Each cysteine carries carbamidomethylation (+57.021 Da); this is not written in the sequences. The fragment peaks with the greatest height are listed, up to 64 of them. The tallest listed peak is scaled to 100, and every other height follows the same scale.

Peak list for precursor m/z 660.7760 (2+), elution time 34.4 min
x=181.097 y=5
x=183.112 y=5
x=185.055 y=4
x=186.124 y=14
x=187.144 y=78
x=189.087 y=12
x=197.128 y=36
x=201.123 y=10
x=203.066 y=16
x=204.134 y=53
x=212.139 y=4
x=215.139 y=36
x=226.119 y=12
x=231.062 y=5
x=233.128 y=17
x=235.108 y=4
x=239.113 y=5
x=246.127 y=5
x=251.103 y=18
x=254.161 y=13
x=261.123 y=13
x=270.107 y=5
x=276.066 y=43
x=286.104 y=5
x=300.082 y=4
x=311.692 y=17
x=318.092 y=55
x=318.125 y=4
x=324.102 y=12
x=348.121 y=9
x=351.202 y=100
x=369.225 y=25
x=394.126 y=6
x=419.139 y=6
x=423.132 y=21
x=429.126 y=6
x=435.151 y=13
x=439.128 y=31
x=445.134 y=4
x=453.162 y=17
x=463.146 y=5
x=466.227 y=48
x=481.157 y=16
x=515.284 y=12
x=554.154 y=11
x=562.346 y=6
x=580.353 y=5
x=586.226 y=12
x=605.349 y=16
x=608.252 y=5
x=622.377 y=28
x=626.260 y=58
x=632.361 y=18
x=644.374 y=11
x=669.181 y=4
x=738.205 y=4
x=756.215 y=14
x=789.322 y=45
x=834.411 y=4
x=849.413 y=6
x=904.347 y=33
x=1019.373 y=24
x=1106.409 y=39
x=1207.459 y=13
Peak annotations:
204.134 y(2) +GK
351.202 y(3) +F
466.227 y(4) +D
626.260 y(5) +C
789.322 y(6) +Y
904.347 y(7) +D
1019.373 y(8) +D
1106.409 y(9) +S
1207.459 y(10) +T
215.139 b(2) +LT
186.124 y(2)-H2O
608.252 y(5)-H2O
197.128 b(2)-H2O
187.144 a(2)
185.055 int(SD-H2O)
189.087 int(TS)
203.066 int(SD)
231.062 int(DD)
276.066 int(CD)
300.082 int(SDD-H2O)
318.092 int(SDD)
324.102 int(YC)
394.126 int(DDY)
419.139 int(TSDD)
423.132 int(CDF)
439.128 int(DYC)
481.157 int(SDDY)
554.154 int(DDYC)
Candidate: LTSDDYCDFGK (almost certain, 99%)
Error: +2.6 ppm
Share of listed intensity explained: 70%
Protein match: Uncharacterized protein (LMXM_28_0740, E9AZN6)
Location: 164-174
Taxon: Leishmania mexicana
Precursor neutral mass: 1319.537 Da
Order not fixed by the main ion series: G10-K11

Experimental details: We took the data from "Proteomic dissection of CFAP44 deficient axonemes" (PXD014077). Taxon: Leishmania mexicana MHOM/GT/2001/U1103. Sample conditions: strain: MHOM/GT/2001/U1103 Cas9 T7; material: flagellar skeletons (axonemes) of promastigotes; genotype: parental (Cas9 T7); extract: detergent- and salt-insoluble flagellar skeleton fraction. Proteolysis: trypsin. Spectra were recorded on Q Exactive using HCD fragmentation.